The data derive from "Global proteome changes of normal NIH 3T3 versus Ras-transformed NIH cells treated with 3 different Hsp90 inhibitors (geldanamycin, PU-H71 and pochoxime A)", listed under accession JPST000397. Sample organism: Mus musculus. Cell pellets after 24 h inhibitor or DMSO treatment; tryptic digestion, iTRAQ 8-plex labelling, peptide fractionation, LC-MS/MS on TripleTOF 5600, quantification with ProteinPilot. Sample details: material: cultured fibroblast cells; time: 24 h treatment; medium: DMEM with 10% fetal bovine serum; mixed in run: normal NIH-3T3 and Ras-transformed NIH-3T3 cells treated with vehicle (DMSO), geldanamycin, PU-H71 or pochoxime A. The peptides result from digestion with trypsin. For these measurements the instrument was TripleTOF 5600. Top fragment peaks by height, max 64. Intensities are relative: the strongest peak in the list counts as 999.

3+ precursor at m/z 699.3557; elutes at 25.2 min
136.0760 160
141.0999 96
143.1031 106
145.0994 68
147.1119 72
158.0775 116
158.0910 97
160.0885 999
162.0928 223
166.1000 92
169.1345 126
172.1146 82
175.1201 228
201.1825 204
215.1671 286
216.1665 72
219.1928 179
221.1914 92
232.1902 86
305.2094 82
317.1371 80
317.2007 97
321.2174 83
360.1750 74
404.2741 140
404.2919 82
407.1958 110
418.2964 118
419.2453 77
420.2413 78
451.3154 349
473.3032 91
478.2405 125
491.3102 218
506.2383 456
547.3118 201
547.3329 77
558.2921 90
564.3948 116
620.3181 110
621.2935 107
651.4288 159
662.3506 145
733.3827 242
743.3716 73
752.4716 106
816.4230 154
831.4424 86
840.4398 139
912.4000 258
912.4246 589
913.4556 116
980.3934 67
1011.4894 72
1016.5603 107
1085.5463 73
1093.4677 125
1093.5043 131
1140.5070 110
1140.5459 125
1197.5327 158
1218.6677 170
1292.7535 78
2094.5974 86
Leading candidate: (ac)-SYGRPPPDVEGM(ox)TSLK(itraq8) - 99%
Chemical formula: C84[13C]7H146N23[15N]O30S; Monoisotopic mass: 2095.0563 Da; Mass error: -5.2 ppm; Share of listed intensity explained: 26%; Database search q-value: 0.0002; Species: Mus musculus; Stretches of unproven order: S1-R4, P5-D8
Ion assignments: 136.0760 is immonium Y; 305.2094 is tag ion; 451.3154 is y1; 478.2405 is a4; 506.2383 is b4; 564.3948 is y2; 651.4288 is y3; 752.4716 is y4; 912.4246 is b8; 1011.4894 is b9; 1140.5459 is b10; 1197.5327 is b11